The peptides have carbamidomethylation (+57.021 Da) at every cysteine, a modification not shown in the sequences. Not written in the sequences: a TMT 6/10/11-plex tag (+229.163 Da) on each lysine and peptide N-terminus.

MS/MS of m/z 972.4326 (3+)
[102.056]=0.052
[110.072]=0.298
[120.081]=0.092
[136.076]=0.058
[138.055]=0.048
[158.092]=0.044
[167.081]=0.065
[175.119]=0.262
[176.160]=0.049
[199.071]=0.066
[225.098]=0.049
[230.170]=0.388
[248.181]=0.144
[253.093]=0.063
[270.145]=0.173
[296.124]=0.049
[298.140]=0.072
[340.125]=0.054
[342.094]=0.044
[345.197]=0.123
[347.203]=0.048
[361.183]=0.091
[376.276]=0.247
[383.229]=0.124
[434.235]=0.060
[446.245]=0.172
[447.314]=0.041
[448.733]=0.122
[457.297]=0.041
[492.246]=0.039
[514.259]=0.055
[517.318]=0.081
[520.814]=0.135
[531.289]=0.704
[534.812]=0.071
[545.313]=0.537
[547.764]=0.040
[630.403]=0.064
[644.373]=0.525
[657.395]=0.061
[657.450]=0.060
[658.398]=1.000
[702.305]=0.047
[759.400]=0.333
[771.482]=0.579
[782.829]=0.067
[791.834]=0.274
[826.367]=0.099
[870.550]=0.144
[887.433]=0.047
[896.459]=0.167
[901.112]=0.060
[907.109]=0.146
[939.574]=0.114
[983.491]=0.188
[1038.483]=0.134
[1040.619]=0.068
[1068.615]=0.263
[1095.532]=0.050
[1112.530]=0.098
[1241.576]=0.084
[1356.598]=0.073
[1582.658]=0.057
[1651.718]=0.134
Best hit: DTVIIVS[Phospho]EPS[Phospho]EDEESHDLPSATR
Probability correct: 99%
Precursor error: +1.2 ppm | Bond coverage: 17 of 22 | Residues the ladder does not order: S7-E11, A21-T22
Fragment matches:
175.12 y1
347.20 y3
434.24 y4
531.29 y5
644.37 y6
759.40 y7
896.46 y8
448.73 y8²⁺
983.49 y9
492.25 y9²⁺
1112.53 y10
1241.58 y11
1356.60 y12
345.20 b1
446.25 b2
545.31 b3
658.40 b4
771.48 b5
870.55 b6
158.09 y1-NH3
514.26 y5-NH3
547.76 y10-H2O²⁺
1651.72 y15-H3PO4
826.37 y15-H3PO4²⁺
939.57 b7-H3PO4
1068.62 b8-H3PO4
517.32 a3
630.40 a4
225.10 int SH
253.09 int HD
340.13 int SHD
102.06 immonium E
110.07 immonium H
230.17 cleaved tag

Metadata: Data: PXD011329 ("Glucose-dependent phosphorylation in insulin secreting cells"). Sample source (organism): Rattus norvegicus. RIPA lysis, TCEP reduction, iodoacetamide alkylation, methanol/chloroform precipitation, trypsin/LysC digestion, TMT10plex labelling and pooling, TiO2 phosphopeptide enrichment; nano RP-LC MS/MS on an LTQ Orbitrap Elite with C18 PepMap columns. The sample: strain: INS-1E; material: cell lysate; medium: Krebs-Ringer bicarbonate HEPES buffer; extract: TiO2 phosphopeptide-enriched; multiplexed conditions: high glucose 16.7 mM and low glucose 2.5 mM at 5, 30 and 60 min. The sample was digested using trypsin. What were the spectra measured on? LTQ Orbitrap Elite.